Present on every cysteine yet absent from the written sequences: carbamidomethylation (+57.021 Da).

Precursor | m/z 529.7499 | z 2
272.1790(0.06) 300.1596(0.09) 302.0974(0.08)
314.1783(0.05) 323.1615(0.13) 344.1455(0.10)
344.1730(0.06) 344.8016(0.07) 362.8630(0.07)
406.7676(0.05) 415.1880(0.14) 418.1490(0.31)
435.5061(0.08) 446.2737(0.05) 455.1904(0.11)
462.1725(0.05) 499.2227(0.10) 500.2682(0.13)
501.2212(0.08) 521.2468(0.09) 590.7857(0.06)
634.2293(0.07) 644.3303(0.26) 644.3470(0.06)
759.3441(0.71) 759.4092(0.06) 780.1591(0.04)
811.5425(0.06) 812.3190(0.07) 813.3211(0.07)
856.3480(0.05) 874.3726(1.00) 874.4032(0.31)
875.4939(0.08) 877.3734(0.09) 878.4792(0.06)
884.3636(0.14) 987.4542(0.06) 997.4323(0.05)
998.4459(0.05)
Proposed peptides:
1. ALDDIIY[+79.9663]R: high, 99%
Modified residues: phosphorylation on Y7
Error: +0.7 ppm
Cleavages seen: 4 of 7
Protein: Hyccin (HYCC1, Q9BYI3)
Position in protein: 259-266
Species: Homo sapiens
Precursor neutral mass: 1057.485 Da
Order not shown by the fragments: D4-I6, Y7-R8
Fragment ions:
344.1455  int. LDD
418.1490  y2
759.3441  y5
874.3726  y6
987.4542  y7

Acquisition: Species sampled: Homo sapiens. Conditions of this sample: strain: HEK293T; material: cell lysate; extract: TiO2 phosphopeptide enrichment. Protein digestion was performed with trypsin.